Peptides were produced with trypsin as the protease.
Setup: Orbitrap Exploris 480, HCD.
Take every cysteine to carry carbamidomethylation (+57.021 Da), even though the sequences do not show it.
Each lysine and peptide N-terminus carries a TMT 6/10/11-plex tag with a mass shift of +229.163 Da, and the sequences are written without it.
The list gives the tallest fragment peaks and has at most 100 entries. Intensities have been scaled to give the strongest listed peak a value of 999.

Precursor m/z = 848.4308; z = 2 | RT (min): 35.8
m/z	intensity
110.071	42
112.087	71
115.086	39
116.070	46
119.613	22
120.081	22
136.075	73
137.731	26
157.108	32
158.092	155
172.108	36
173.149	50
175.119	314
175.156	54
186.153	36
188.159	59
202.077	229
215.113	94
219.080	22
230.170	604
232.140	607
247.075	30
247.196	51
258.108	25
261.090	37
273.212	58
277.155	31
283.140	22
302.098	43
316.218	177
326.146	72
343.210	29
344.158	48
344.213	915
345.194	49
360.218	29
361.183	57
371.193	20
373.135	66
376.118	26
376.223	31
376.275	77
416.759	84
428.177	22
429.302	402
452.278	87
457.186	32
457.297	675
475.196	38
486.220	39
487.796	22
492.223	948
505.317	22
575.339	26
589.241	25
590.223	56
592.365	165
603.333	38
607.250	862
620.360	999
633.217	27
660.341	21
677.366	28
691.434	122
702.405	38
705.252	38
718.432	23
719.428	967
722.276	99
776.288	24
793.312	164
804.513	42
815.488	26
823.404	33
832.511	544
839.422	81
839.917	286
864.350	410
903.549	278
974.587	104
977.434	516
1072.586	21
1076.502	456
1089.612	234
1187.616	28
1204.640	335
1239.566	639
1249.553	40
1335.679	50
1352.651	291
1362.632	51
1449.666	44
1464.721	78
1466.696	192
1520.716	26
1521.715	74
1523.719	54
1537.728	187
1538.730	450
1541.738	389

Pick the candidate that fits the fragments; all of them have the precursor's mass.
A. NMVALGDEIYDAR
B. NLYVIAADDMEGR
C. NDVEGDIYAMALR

Candidate B: NLYVIAADDMEGR. b and y ions matched to peaks: 6 for A, 23 for B and 4 for C.

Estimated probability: 99%
Peaks accounted for:
| m/z | ion |
|---|---|
| 620.360 | b3+ |
| 719.428 | b4+ |
| 492.223 | y4+ |
| 344.213 | b1+ |
| 607.250 | y5+ |
| 457.297 | b2+ |
| 1239.566 | y11+ |
| 232.140 | y2+ |
| 230.170 | whole tag |
| 832.511 | b5+ |
| 977.434 | y9+ |
| 1076.502 | y10+ |
| 864.350 | y8+ |
| 429.302 | a2+ |
| 1204.640 | b9+ |
| 175.119 | y1+ |
| 1352.651 | y12+ |
| 839.917 | precursor-NH3++ |
| 903.549 | b6+ |
| 1089.612 | b8+ |
| 316.218 | a1+ |
| 592.365 | a3+ |
| 793.312 | y7+ |
| 158.092 | y1-NH3+ |
| 691.434 | a4+ |
| 974.587 | b7+ |
| 722.276 | y6+ |
| 215.113 | y2-NH3+ |
| 839.422 | precursor-H2O++ |
| 1464.721 | b11+ |
| 136.075 | imm(Y) |
| 112.087 | imm(R-NH3) |
| 373.135 | internal AADD |
| 361.183 | y3+ |
| 590.223 | y5-NH3+ |
| 1335.679 | b10+ |
| 344.158 | y3-NH3+ |
| 302.098 | internal ADD |
| 804.513 | a5+ |
| 705.252 | y6-NH3+ |
| 702.405 | b4-NH3+ |
| 475.196 | y4-NH3+ |
| 603.333 | b3-NH3+ |
| 261.090 | internal ME |
| 157.108 | y1-H2O+ |
| 277.155 | internal LY |
| 376.223 | internal LYV |
| 247.075 | internal DM |
| 1187.616 | b9-NH3+ |
| 815.488 | b5-NH3+ |
| 376.118 | internal DME |
| 589.241 | y5-H2O+ |
| 258.108 | internal AAD |
| 776.288 | y7-NH3+ |
| 219.080 | internal DM-CO |
| 1072.586 | b8-NH3+ |
| 371.193 | internal IAAD |